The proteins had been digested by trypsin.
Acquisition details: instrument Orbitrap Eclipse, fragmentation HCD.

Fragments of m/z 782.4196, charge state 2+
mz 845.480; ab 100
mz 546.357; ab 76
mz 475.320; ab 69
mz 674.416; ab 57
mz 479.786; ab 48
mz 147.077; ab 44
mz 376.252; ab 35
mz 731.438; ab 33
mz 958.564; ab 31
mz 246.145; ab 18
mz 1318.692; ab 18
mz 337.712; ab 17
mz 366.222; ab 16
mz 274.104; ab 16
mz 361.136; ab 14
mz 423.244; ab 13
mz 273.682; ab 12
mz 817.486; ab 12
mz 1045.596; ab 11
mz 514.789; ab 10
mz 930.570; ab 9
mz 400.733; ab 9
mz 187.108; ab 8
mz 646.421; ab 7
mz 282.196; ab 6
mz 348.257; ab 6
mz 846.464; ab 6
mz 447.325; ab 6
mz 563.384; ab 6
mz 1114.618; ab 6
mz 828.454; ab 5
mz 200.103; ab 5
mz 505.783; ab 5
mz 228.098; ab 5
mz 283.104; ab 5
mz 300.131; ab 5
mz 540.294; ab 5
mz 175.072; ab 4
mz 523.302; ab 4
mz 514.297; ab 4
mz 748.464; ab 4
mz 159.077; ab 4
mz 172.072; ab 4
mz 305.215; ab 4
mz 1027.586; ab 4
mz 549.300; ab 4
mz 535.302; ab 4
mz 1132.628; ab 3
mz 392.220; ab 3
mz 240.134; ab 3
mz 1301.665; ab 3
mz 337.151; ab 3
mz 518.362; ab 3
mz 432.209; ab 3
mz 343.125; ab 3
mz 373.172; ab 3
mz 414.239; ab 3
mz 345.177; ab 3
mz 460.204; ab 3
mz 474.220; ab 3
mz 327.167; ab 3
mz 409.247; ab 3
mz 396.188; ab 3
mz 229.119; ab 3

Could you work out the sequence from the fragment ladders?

In neutral form, the 2+ precursor at m/z 782.4196 has a mass of 1562.825 Da.

y ladder (C-terminus first), start = water + proton (19.018):
y1 147.077: +128.059 = Q
y2 246.145: +99.068 = V
y? 432.209: +186.064 = a gap that fits W, or A + D, or E + G (order open)
Delta mass, final y ion to intact peptide (MH+): 1131.62 = a stretch of undetermined residues

b ladder as read from the N-terminus, with a proton (1.007) as the base:
b1 376.252: +375.245 = A with the terminal +304.21
b2 475.320: +99.068 = V
b3 546.357: +71.037 = A
b4 674.416: +128.059 = Q
b5 731.438: +57.022 = G
b6 845.480: +114.042 = N
b7 958.564: +113.084 = L/I
b8 1045.596: +87.032 = S
b9 1132.628: +87.032 = S
b? 1318.692: +186.064 = a gap that fits W, or A + D, or E + G (order open)
Subtract the last b ion from the whole peptide (MH+, less water): 227.13 = a gap that fits A + R, or L/I + N, or Q + V (order open)

That gives [TMTpro]-AVAQGNLSS[186.064 Da]VQ; these steps do not settle the rest. Leu and Ile weigh the same, so both are written L.

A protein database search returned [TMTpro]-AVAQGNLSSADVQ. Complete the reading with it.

- AD: calculated 186.064, observed 186.064
Its calculated mass is 1562.822 Da, and the precursor gives 1562.825.

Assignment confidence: 99%
Assigned peaks: 147.077 -> y1; 159.077 -> int. SA; 172.072 -> int. GN; 175.072 -> int. SS; 200.103 -> int. AQ; 229.119 -> y2-NH3; 246.145 -> y2; 274.104 -> int. SAD; 300.131 -> int. QGN; 305.215 -> whole tag; 348.257 -> a1; 361.136 -> int. SSAD; 373.172 -> int. SADV; 376.252 -> b1; 432.209 -> y4; 447.325 -> a2; 475.320 -> b2; 518.362 -> a3; 546.357 -> b3; 646.421 -> a4; 674.416 -> b4; 731.438 -> b5; 817.486 -> a6; 828.454 -> b6-NH3; 845.480 -> b6; 930.570 -> a7; 958.564 -> b7; 1027.586 -> b8-H2O; 1045.596 -> b8; 1114.618 -> b9-H2O; 1132.628 -> b9; 1301.665 -> b11-NH3; 1318.692 -> b11